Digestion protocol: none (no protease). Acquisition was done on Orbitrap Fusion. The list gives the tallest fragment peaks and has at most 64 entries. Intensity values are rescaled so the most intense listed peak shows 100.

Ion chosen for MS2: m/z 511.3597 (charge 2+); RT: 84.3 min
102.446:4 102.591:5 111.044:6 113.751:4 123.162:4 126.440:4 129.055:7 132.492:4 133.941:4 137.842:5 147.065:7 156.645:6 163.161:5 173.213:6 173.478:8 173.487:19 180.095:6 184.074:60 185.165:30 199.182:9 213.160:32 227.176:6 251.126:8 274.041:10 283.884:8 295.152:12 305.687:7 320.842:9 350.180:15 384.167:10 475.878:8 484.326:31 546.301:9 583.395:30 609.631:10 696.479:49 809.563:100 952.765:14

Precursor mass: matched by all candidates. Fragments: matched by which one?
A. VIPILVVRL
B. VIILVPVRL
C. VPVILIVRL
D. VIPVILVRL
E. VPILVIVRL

B, that is, VIILVPVRL.

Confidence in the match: 99%
Peak identities: y7 (809.56), y6 (696.48), b2 (213.16), y4 (484.33), a2 (185.17), y5 (583.40), int. II-CO (199.18), int. II (227.18)